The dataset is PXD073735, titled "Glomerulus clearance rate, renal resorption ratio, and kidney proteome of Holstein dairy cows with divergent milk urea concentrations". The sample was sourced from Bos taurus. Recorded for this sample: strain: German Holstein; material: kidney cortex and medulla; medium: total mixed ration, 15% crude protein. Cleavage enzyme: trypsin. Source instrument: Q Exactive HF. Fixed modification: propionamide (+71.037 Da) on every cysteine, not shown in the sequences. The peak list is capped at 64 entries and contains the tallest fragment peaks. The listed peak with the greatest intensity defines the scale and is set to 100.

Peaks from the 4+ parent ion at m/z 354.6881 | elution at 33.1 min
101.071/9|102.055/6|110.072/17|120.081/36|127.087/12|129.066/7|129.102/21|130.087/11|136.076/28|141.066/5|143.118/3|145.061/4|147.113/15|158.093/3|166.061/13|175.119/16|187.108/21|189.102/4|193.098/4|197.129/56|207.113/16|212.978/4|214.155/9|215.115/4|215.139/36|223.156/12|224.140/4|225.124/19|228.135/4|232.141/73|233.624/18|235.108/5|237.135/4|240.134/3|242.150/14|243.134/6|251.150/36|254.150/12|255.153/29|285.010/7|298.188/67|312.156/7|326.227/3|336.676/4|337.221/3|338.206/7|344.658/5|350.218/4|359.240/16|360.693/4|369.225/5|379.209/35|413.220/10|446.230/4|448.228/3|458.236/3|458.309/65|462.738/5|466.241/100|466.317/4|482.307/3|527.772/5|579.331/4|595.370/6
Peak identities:
y1 +K: 147.11
b2 +HL: 251.15
b3 +Q: 379.21
b4 +S: 466.24
b4²⁺: 233.62
b9²⁺: 527.77
y1-H2O: 129.10
y1-NH3: 130.09
b4-H2O: 448.23
a2: 223.16
immonium Q: 101.07
immonium H: 110.07
immonium F: 120.08
Call: HLQSSTFRPTNK
Estimated confidence: moderate
Observed mass: 1414.723 Da